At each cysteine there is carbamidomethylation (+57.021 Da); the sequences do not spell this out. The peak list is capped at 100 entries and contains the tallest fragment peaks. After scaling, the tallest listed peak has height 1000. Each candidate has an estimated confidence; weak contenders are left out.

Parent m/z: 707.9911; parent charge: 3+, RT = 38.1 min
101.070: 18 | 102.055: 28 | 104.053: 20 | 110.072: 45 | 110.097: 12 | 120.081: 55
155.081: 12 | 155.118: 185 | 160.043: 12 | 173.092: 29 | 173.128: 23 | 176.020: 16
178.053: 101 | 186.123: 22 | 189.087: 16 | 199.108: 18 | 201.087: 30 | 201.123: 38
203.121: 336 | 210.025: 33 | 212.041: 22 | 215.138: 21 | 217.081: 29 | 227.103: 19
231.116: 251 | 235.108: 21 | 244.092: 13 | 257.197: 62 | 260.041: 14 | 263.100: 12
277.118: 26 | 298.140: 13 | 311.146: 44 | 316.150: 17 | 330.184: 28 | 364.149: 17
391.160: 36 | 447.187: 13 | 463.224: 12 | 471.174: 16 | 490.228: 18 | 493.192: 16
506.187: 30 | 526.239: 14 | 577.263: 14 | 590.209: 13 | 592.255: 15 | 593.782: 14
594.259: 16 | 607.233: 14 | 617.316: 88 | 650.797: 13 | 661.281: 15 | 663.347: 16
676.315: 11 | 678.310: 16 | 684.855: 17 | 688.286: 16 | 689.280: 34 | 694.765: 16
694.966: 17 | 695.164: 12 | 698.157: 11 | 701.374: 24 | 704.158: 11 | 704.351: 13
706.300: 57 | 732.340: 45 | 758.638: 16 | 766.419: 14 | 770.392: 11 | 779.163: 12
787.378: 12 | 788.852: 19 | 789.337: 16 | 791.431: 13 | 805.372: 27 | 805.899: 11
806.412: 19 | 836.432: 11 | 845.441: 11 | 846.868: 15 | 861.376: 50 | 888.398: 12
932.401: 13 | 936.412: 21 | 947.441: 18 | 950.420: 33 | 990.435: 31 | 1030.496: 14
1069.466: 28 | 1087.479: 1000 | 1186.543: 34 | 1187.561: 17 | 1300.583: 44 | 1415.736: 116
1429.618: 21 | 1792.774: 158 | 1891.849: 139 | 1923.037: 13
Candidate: VMVTDFENVPEEDGTRFH
Probability correct: 99%
Runners-up: none
Mods: none
Theoretical neutral mass: 2120.9473 Da
Precursor error: +2.0 ppm
Matched intensity: 66%
Protein match: Proprotein convertase subtilisin/kexin type 9 (PCSK9, Q8NBP7)
Location: 200-217
Measured neutral mass: 2120.951 Da
Assigned peaks:
102.055	imm. E
104.053	imm. M
110.072	imm. H
120.081	imm. F
173.128	int. VT-28
189.087	int. TD-28
199.108	int. PE-28
201.123	int. VT
203.121	a2
217.081	int. TD
227.103	int. PE
231.116	b2
235.108	int. DF-28
244.092	int. EN
263.100	int. DF
277.118	int. FE
298.140	int. VTD-18
316.150	int. VTD
330.184	b3
364.149	int. TDF
391.160	int. FEN
447.187	int. MVTD
471.174	int. PEED
490.228	int. FENV
493.192	int. TDFE
506.187	int. DFEN
593.782	y10^2+
617.316	y5
650.797	y11^2+
732.340	y6
788.852	y13^2+
861.376	y7
936.412	b8
990.435	y8
1069.466	y9-18
1087.479	y9
1186.543	y10
1300.583	y11
1429.618	y12
1792.774	y15
1891.849	y16

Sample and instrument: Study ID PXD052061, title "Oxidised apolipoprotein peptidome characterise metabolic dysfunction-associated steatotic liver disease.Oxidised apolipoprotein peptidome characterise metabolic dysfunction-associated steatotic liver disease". The sample is from Homo sapiens. Sample conditions: material: serum. No protease step here; the peptides were measured undigested. The mass spectrometer used for acquisition was Q Exactive.